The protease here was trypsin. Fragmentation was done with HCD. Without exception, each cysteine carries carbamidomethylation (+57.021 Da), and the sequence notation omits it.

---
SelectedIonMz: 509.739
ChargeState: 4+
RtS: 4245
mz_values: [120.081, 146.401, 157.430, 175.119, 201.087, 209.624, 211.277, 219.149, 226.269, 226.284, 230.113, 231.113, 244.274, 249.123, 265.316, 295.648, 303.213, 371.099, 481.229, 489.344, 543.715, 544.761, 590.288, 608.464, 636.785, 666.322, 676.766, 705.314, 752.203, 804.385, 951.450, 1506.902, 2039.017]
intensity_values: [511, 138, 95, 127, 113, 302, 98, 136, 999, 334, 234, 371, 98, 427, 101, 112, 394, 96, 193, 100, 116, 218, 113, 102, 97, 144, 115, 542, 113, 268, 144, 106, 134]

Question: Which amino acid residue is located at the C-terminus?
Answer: Arginine (R)

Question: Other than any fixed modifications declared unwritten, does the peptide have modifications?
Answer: Yes, the peptide carries deamidation on N12.

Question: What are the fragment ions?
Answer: y1 +R at 175.119; y2 +K at 303.213; y3²⁺ +D at 209.624; y5 +GD at 590.288; y5²⁺ at 295.648; y6 +N[+0.9840] at 705.314; y7 +V at 804.385; y8 +F at 951.450; y9²⁺ +H at 544.761; b11²⁺ at 666.322; a2 at 249.123; int(AE) at 201.087; int(TQ) at 230.113; imm F at 120.081

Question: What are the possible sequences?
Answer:
#1 EFTQAEIEHFVN[+0.9840]GDDKR	0.99

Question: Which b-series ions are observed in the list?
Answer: b11.

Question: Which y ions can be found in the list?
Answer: y1, y2, y3, y5, y6, y7, y8 and y9.